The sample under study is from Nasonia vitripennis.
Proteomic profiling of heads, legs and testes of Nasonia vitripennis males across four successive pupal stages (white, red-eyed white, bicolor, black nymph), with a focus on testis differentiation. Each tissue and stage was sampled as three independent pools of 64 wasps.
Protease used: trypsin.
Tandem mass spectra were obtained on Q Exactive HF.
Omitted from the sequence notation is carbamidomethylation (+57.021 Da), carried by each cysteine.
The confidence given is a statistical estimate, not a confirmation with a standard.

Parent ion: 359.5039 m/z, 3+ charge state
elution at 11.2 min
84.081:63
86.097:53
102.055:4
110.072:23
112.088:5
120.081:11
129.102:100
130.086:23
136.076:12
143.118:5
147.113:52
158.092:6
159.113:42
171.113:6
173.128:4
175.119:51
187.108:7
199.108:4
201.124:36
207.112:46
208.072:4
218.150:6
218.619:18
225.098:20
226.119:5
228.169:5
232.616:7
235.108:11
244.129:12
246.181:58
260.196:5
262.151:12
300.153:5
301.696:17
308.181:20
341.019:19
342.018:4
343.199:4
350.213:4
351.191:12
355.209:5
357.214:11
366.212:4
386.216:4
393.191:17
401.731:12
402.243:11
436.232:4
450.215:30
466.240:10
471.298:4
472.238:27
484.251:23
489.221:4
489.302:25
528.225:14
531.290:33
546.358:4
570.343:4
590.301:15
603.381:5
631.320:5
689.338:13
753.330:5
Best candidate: VSHGM(ox)VGMSR
Probability correct: 0.99
Other candidates: none close
PTMs: oxidation on M5; Calculated mass: 1075.4903 Da; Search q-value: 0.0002; Precursor neutral mass: 1075.490 Da; Order taken from the database: G4-M5
Identified fragments:
- 110.072: H immonium
- 112.088: R-NH3 immonium
- 158.092: y1-NH3
- 159.113: a2
- 175.119: y1
- 187.108: b2
- 262.151: y2
- 393.191: y3
- 450.215: y4
- 489.221: y9^2
- 528.225: b5
- 689.338: y7-CH4SO
- 753.330: y7